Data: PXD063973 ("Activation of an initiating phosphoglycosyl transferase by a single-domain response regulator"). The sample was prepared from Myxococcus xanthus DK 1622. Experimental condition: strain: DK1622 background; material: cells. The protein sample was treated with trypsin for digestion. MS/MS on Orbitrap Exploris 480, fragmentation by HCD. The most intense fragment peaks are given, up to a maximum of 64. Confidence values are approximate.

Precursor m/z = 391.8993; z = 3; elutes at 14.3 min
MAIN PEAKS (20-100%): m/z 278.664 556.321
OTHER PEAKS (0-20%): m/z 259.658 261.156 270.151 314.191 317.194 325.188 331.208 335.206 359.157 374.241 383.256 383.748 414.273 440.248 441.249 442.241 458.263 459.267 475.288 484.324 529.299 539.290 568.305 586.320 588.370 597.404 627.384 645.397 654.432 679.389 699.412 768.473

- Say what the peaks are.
  y4+	475.288
y2+	261.156
b6+	586.320
b4+	458.263
y3+	374.241
y6+	645.397
b6-H2O+	568.305
b7+	699.412
y5+	588.370
b5+	529.299
y6-H2O++	314.191
y6-H2O+	627.384
b4-H2O+	440.248

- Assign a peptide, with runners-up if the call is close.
  KVTEAGLTINK
How sure: confident, 99%

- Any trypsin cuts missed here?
  Count: 1. Location: after K1.

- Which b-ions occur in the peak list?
  b4, b5, b6 and b7.